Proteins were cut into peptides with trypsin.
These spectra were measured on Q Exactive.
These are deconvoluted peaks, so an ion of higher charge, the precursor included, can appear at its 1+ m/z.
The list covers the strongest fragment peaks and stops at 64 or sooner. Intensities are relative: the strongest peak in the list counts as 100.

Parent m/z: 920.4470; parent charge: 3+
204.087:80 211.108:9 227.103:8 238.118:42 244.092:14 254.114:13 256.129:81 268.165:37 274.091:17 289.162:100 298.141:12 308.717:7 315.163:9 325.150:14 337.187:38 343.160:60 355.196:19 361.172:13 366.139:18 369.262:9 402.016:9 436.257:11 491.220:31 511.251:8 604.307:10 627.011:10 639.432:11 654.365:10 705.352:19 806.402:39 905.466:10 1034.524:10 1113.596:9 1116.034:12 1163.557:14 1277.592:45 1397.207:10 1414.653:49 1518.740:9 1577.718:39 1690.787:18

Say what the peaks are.
int NE = 244.092, b3-18 = 256.129, int PAV = 268.165, y2 = 289.162, int PAPA = 337.187, b4-18 = 343.160, int PAVS = 355.196, b4 = 361.172, int PAPAV = 436.257, y4 = 491.220, b6-18 = 511.251, y5 = 604.307, int PAVSWL = 654.365, y6 = 705.352, y7 = 806.402, y8 = 905.466, y9 = 1034.524, y19^2 = 1116.034, y10 = 1163.557, y11 = 1277.592, y12 = 1414.653, y13 = 1577.718, y14 = 1690.787

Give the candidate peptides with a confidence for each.
VSSSPAPAVSWLYHNEEVTTISDNR
Confidence: 0.99

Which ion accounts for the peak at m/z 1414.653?
m/z 1414.653 represents y12, namely the last 12 residues (HNEEVTTISDNR), charge 1+.

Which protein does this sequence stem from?
Neural cell adhesion molecule 2 (NCAM2, O15394), residues 138 to 162.

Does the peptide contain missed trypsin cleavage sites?
None present.